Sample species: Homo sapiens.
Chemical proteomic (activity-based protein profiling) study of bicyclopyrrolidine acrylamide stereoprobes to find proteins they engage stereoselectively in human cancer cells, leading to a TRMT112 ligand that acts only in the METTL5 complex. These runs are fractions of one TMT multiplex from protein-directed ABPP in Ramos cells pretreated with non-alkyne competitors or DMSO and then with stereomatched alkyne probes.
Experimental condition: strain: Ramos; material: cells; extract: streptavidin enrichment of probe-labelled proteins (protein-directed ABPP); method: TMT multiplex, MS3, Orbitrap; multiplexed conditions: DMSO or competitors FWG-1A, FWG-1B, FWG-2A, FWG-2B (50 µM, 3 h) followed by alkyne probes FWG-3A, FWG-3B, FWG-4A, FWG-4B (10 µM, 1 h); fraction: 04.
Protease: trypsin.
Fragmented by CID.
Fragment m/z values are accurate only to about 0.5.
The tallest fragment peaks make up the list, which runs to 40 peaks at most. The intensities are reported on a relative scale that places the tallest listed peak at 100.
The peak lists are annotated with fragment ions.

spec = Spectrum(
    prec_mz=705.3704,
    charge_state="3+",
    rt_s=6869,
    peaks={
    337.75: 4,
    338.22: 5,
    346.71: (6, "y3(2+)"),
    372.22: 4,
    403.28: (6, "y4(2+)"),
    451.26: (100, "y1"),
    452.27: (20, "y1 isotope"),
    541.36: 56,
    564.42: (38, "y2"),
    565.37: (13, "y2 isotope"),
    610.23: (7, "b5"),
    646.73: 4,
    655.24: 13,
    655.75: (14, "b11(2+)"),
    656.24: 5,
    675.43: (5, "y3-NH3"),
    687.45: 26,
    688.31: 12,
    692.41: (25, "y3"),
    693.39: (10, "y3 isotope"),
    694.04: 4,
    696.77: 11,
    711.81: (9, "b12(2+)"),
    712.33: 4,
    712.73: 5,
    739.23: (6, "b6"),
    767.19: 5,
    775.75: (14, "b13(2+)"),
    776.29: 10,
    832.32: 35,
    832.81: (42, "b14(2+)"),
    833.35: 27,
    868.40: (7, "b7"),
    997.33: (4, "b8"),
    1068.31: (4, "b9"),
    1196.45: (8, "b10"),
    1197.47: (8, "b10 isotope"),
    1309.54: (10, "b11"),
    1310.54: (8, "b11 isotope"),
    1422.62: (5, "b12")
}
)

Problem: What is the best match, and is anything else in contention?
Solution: VDM(+15.99)TFEEEAQLLQLK(+304.21) (0.99)

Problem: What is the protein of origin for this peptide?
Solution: Peptidyl-prolyl cis-trans isomerase FKBP8 (FKBP8, Q14318), residues 257 to 271.

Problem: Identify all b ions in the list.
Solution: b5, b6, b7, b8, b9, b10, b11, b12, b13 and b14.

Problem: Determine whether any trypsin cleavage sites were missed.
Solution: None present.

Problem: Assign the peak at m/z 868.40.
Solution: Ion: b7. m/z: 868.40. Corresponds to the first 7 residues (VDMTFEE), charge 1+.